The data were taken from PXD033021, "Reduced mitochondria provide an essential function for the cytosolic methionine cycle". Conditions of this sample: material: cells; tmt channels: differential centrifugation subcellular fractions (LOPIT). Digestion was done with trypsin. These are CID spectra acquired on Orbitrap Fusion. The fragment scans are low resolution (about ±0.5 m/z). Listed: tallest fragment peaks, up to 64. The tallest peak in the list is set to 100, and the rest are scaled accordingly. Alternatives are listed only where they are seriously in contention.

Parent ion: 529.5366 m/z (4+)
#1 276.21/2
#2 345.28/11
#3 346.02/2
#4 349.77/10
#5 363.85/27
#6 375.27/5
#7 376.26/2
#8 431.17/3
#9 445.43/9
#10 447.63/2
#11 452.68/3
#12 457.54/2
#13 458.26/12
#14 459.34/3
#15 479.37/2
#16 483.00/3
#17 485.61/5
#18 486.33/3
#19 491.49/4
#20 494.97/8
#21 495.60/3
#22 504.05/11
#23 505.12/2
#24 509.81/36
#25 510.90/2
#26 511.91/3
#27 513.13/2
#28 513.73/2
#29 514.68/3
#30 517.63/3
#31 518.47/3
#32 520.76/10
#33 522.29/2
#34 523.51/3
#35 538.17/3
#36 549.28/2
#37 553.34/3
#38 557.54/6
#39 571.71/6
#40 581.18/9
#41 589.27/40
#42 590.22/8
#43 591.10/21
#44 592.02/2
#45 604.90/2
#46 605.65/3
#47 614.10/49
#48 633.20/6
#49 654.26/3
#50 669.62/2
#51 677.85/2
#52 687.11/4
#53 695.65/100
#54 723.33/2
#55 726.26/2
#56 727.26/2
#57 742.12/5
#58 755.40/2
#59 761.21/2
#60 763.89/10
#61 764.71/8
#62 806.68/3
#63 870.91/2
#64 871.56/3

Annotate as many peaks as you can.
y2 at 276.21 | y3 at 375.27 | y4 at 504.05 | y5 at 633.20 | y6 at 761.21 | y10(2+) at 614.10 | y11(2+) at 695.65 | y12(2+) at 763.89 | y12(3+) at 509.81 | y14(3+) at 591.10 | b1 at 345.28 | b2 at 458.26 | b3 at 589.27 | b4 at 726.26 | b4(2+) at 363.85 | b5(2+) at 445.43 | b10(3+) at 494.97 | b12(3+) at 581.18 | b2+i at 459.34 | y4+i at 505.12 | b3+i at 590.22

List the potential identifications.
#1 (tmt)-DIMHYLRPVQEEVTR (0.99)

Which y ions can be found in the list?
y2, y3, y4, y5, y6, y10, y11, y12 and y14.

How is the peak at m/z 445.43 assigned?
It is b5(2+) at m/z 445.43: the first 5 residues (DIMHY), charge 2+.

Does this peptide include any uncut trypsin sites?
None.

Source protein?
Protein SDA1 (PAPYR_3715, A0ABQ8UTD5), residues 345 to 359.